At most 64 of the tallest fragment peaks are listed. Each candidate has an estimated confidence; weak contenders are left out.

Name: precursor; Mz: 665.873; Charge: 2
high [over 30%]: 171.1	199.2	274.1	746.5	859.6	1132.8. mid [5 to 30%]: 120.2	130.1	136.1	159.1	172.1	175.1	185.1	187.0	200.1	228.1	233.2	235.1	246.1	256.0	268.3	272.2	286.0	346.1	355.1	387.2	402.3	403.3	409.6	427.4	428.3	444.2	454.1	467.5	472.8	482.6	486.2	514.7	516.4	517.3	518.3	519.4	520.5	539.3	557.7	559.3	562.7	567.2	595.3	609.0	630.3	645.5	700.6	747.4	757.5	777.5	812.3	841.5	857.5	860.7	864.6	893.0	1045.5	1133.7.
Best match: VVSWITEELVR, confident
Chemical formula: C61H99N15O18 | Explained intensity: 61% | Bond coverage: 9 of 10 | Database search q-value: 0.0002 | Neutral mass: 1329.731 Da | Order taken from the database: none
Matched peaks: immonium W at 159.1, a2 at 171.1, y1 at 175.1, b2 at 199.2, b3-H2O at 268.3, y2 at 274.1, b3 at 286.0, y3 at 387.2, a4 at 444.2, b4-H2O at 454.1, y4 at 516.4, y5 at 645.5, y6 at 746.5, y6 13C at 747.4, y7-H2O at 841.5, y7 at 859.6, y7 13C at 860.7, y8 at 1045.5, y9 at 1132.8, y9 13C at 1133.7

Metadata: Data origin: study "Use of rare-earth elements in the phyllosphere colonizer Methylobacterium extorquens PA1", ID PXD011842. Sampled organism(s): Methylorubrum extorquens PA1. Sample details: strain: PA1; material: bacterial cells. enzyme=trypsin. How were the spectra acquired? On Orbitrap Fusion, using HCD. Fragment m/z values are accurate only to about 0.5.